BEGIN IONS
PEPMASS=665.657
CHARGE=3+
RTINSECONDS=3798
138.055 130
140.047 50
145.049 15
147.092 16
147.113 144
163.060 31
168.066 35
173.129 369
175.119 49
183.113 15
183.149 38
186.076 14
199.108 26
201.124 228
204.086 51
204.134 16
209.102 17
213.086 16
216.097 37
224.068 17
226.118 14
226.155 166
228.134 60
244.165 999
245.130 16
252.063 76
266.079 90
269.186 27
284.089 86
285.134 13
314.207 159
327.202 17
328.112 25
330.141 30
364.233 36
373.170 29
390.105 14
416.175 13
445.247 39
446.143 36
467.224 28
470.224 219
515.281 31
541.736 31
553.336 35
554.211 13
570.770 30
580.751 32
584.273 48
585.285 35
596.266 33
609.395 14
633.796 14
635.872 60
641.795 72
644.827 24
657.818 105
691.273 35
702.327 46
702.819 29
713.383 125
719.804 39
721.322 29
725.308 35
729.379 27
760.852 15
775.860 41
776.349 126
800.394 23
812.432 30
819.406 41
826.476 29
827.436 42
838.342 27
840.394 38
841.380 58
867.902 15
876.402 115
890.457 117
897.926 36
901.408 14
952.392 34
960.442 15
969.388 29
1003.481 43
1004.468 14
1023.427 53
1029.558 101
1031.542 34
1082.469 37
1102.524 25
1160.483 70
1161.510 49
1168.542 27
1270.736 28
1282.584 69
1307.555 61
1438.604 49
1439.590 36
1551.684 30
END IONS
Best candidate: SIIMFHAC[Carbamidomethyl]AHNPTGVDPK
Est. probability: 99%
Competing matches: none
Mods: carbamidomethylation on C8
Molecular formula: C87H135N25O25S2
Cleavages seen: 11 of 17
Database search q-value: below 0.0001
From protein: Aspartate aminotransferase (NEMVEDRAFT_v1g86861, A7RMR5)
Location: 180-197
Species: Nematostella vectensis
Neutral mass: 1993.949 Da
Peak labels:
244.165	y2
173.129	a2
201.124	b2
470.224	internal PTGVD
226.155	y2-18
314.207	b3
147.113	y1
713.383	y7
876.402	b16(2+)
641.795	b11(2+)
1282.584	b11
841.380	y15(2+)
702.327	y13(2+)
775.860	y14(2+)
445.247	b4
897.926	y16(2+)
515.281	y5
373.170	internal TGVD
729.379	b6
1168.542	b10
199.108	internal PT
209.102	internal HA
245.130	internal IM
213.086	internal DP
183.113	b2-18
960.442	b8
633.796	y12(2+)
416.175	internal MFH
285.134	internal FH

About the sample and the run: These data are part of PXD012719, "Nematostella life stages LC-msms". The specimen is from Nematostella vectensis. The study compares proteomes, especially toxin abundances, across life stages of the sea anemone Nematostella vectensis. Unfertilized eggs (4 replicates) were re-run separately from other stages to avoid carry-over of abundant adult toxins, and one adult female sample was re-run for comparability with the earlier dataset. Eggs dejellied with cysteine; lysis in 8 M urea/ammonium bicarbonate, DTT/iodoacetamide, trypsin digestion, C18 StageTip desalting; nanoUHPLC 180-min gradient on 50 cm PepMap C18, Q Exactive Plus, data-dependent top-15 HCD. The digest was prepared with trypsin. Fragmented by HCD.